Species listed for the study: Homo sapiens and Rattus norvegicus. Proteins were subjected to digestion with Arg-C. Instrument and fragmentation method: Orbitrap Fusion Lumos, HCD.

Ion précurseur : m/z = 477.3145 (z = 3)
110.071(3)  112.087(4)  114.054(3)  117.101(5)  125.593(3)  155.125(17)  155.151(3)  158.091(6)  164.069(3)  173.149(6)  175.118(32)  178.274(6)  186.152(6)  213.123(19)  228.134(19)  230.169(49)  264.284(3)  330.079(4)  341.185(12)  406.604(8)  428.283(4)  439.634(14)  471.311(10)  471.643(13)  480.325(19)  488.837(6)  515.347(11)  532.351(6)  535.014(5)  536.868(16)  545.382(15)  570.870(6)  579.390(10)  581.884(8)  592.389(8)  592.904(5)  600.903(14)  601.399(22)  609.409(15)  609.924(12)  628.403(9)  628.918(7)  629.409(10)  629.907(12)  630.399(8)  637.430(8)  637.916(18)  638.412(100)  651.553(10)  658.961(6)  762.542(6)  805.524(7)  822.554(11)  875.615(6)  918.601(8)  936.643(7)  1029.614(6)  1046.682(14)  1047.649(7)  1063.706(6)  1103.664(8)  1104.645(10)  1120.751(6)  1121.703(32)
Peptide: [Acetyl]-AVQISK[TMT6plex]K[TMT6plex]R (confidence 98%)
Modifications: acetylation on the N-terminus, a TMT 6/10/11-plex tag on K6 and a TMT 6/10/11-plex tag on K7
Precursor error: +2.4 ppm
Cleavages seen: 5 of 7
Measured neutral mass: 1428.922 Da
Ion assignments: {"intact tag": 230.17, "y1": 175.12, "y4-NH3²⁺": 480.33, "b2": 213.12, "y5-NH3²⁺": 536.87, "y5²⁺": 545.38, "y6²⁺": 609.41, "y6-NH3²⁺": 600.90, "precursor-NH3³⁺": 471.64, "b3": 341.19, "y2-NH3": 515.35, "precursor-H2O³⁺": 471.31, "b7²⁺": 628.40, "y4²⁺": 488.84, "y1-NH3": 158.09, "imm R-NH3": 112.09, "b1": 114.05}